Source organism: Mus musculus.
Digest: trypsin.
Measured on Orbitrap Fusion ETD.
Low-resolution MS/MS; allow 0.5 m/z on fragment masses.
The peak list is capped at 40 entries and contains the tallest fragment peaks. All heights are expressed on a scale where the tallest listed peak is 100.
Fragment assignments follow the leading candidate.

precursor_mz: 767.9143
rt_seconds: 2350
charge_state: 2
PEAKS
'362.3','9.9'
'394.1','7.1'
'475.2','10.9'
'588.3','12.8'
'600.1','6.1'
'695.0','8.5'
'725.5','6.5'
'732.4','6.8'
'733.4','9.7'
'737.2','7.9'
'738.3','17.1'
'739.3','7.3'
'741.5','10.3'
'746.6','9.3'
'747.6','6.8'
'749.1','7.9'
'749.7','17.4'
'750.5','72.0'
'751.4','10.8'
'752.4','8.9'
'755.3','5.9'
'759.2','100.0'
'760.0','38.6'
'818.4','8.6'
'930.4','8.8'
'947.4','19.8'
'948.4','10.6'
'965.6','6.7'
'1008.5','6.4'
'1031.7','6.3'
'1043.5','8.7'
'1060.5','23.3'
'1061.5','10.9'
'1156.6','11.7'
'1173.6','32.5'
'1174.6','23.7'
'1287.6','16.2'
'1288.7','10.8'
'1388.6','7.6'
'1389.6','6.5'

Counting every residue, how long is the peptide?
Number of residues: 12.

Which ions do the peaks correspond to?
759.2 prec-H2O++, 1173.6 b9, 1174.6 b9 isotope, 1060.5 b8, 947.4 b7, 1287.6 b10, 588.3 y5, 1156.6 b9-NH3, 475.2 y4, 1061.5 b8 isotope, 1288.7 b10 isotope, 948.4 b7 isotope, 362.3 y3, 930.4 b7-NH3, 1043.5 b8-NH3, 818.4 b6, 695.0 b11++ or y11-H2O++, 1388.6 b11, 1008.5 y8

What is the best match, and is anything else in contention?
QLREYQELLNTK
P(correct): 99%